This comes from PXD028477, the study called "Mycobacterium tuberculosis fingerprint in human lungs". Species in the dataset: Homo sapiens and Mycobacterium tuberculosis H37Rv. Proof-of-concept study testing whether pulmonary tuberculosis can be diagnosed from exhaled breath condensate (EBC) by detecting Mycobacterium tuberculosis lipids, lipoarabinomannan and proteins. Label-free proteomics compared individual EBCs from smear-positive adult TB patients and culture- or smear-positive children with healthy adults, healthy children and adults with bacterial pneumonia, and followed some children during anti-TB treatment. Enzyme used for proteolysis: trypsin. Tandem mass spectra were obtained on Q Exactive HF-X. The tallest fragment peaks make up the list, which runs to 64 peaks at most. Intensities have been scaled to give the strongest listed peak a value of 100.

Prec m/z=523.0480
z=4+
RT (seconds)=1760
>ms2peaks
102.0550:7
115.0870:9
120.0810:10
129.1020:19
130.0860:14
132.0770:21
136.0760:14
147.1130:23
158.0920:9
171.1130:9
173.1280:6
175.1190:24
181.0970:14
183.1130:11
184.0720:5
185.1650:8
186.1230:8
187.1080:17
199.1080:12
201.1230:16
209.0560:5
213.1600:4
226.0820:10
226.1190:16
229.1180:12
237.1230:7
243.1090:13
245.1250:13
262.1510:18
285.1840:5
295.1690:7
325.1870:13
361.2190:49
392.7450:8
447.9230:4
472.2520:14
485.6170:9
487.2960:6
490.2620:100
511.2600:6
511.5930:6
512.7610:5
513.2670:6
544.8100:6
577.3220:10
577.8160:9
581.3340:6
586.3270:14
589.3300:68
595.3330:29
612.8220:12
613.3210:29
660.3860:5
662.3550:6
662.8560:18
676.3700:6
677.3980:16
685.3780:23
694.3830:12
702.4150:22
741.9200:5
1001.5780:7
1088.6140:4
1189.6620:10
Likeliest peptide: YTKK(+57.02)VPQVSTPTLVEVSR 35%; else YTK(+57.02)KVPQVSTPTLVEVSR 35%
Observed mass: 2088.163 Da
Fragment ions (best match):
102.0550: immonium E
136.0760: immonium Y
158.0920: y1-NH3
171.1130: int. TP-CO
175.1190: y1
181.0970: int. TP-H2O
185.1650: int. LV-CO
187.1080: int. VS
199.1080: int. TP
201.1230: int. VE-CO
213.1600: int. LV
226.1190: int. PQ
229.1180: int. VE
237.1230: a2
245.1250: y2-NH3
262.1510: y2
295.1690: y5++
325.1870: int. VPQ
361.2190: y3
472.2520: y4-H2O
490.2620: y4
513.2670: int. PQVST
544.8100: b9++
586.3270: b10-H2O++
589.3300: y5
595.3330: b10++
677.3980: b5
694.3830: b12++
702.4150: y6
741.9200: b13-H2O++
1001.5780: b8
1088.6140: b9
1189.6620: b10